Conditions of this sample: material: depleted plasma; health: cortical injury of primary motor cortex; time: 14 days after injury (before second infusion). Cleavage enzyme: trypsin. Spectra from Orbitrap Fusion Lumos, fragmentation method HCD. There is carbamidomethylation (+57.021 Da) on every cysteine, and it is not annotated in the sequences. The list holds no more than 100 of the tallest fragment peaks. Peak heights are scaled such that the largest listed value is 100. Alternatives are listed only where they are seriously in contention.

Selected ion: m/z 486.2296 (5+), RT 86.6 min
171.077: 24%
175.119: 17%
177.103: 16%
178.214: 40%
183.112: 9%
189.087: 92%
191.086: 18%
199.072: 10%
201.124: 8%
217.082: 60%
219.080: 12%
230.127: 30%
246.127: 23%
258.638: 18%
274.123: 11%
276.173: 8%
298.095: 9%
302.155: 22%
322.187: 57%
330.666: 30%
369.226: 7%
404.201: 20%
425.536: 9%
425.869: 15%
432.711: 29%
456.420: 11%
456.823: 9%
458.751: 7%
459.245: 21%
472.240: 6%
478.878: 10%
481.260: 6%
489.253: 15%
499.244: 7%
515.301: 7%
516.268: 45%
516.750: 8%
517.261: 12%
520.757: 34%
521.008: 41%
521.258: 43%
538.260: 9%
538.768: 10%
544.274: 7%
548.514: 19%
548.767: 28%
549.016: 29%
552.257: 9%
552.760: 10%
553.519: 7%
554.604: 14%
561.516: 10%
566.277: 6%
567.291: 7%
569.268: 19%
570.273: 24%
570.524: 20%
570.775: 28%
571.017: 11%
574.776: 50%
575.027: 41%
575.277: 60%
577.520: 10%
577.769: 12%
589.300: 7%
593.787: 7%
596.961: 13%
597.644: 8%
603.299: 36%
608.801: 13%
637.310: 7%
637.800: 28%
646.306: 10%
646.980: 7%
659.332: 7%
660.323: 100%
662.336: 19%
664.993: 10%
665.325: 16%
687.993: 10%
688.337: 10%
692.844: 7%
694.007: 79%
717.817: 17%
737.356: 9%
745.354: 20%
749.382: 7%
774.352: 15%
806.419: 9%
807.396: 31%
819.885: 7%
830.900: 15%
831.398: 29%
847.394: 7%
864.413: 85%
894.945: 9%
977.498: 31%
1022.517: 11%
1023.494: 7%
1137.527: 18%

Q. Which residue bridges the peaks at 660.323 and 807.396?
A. Here the gap is 147.073, a match for phenylalanine (F) with its residue mass of 147.068.

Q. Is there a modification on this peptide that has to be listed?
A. None.

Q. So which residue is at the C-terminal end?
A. That is arginine (R).

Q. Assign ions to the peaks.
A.
175.119 → y1 +R
322.187 → y2 +F
459.245 → y3 +H
230.127 → y3 2+
516.268 → y4 +G
258.638 → y4 2+
603.299 → y5 +S
302.155 → y5 2+
660.323 → y6 +G
330.666 → y6 2+
807.396 → y7 +F
404.201 → y7 2+
864.413 → y8 +G
432.711 → y8 2+
977.498 → y9 +L
489.253 → y9 2+
1137.527 → y10 +C
569.268 → y10 2+
637.800 → y11 2+ +H
425.536 → y11 3+
717.817 → y12 2+ +C
478.878 → y12 3+
774.352 → y13 2+ +L
830.900 → y14 2+ +L
894.945 → y15 2+ +K
596.961 → y15 3+
664.993 → y17 3+ +GF
694.007 → y18 3+ +S
219.080 → b2 +MS
499.244 → y4-NH3
847.394 → y8-NH3
191.086 → a2
189.087 → int. SE-CO
199.072 → int. SE-H2O
217.082 → int. SE
246.127 → int. LC-CO
274.123 → int. LC
276.173 → int. FK
298.095 → int. CH
515.301 → int. KLLC
665.325 → y17 3+ M+1
831.398 → y14 2+ M+1

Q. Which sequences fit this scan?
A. MSESGFKLLCHCLGFGSGHFR
Confidence: 99%